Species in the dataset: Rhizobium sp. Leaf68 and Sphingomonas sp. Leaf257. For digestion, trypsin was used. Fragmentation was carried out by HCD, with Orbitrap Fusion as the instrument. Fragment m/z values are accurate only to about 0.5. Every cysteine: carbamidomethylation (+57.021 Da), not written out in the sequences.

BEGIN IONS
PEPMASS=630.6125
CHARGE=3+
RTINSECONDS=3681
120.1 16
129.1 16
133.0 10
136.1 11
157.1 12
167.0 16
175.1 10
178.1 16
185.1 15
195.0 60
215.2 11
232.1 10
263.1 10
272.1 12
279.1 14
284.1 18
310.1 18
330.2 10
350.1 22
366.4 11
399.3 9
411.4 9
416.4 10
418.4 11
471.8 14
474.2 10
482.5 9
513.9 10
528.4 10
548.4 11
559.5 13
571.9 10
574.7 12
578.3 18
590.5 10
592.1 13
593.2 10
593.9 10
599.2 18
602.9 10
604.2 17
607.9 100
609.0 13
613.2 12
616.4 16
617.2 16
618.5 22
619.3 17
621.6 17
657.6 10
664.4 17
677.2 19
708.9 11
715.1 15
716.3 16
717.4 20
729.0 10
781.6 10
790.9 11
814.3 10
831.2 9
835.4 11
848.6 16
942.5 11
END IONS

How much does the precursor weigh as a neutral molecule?
Neutral mass: 1888.816 Da; formula: (m/z − 1.00728) × 3.

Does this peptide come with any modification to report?
Negative.

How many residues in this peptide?
Number of residues: 17.

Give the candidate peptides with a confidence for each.
- GHDFFACLAGHVSKDND - 99%

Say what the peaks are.
immonium F at 120.1; b2 at 195.0; b3 at 310.1; y9^2 at 471.8; y4-17 at 474.2; y10^2 at 528.4; y5 at 578.3; b5 at 604.2; y6 at 677.2; y13^2 at 717.4; y14^2 at 790.9; y7 at 814.3; b7 at 835.4; y15^2 at 848.6; y9 at 942.5

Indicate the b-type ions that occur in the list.
b2, b3, b5 and b7.

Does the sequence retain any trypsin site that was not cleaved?
1, namely after K14.